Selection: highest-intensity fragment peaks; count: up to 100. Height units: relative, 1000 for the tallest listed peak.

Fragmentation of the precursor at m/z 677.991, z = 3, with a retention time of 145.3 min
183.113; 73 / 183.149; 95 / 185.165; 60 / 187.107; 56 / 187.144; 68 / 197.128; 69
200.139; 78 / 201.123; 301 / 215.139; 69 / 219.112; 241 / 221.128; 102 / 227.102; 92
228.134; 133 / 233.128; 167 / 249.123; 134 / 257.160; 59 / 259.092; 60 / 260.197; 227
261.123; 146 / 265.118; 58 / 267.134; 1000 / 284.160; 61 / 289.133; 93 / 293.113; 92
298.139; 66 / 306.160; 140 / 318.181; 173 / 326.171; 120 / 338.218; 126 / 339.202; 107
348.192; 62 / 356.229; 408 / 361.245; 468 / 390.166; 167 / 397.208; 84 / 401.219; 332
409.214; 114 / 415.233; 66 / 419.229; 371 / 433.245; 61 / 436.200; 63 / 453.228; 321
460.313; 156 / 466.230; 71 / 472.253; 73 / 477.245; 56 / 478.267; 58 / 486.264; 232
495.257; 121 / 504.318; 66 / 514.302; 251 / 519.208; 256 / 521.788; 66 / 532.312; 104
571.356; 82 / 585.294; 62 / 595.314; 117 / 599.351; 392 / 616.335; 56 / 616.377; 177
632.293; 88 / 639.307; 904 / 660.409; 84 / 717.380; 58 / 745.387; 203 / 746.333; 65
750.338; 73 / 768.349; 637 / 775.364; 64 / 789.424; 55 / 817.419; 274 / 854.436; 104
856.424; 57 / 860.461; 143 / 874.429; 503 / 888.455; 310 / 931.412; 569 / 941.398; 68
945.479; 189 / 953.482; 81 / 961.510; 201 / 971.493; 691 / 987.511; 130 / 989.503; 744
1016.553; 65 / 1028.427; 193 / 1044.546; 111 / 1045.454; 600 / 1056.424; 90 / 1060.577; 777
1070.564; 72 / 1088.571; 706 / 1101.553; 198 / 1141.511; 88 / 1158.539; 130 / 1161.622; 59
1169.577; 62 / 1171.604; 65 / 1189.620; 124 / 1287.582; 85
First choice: KQVPYEELNYEWFMR, 99%
Calculated mass: 2030.9560 Da; Explained intensity: 33%; Cleavages seen: 10 of 14; From protein: Enoyl-[acyl-carrier-protein] reductase [NADH] (fabI, Q8KFH6); Species: Chlorobaculum tepidum; Observed mass: 2030.951 Da; Order taken from the database: K1-Q2, P4-E6, M14-R15
Ions assigned:
ion	m/z
b2	257.160
y2-NH3	289.133
y2	306.160
b3-H2O	338.218
b3-NH3	339.202
b3	356.229
int. PYE	390.166
y3-NH3	436.200
y3	453.228
int. PYEE	519.208
int. PYEEL	632.293
y4	639.307
b6	745.387
int. PYEELN	746.333
y5-H2O	750.338
y5	768.349
b7-H2O	856.424
b7	874.429
y6	931.412
b8	987.511
y7-NH3	1028.427
y7	1045.454
b9	1101.553
y8-NH3	1141.511
y8	1158.539
y9	1287.582

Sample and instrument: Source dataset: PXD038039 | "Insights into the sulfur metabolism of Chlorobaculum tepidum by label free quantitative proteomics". The analysed material came from Chlorobaculum tepidum TLS. Conditions of this sample: material: whole cell lysate; time: 20 hours post incubation. Digest: trypsin. Fragmentation | HCD.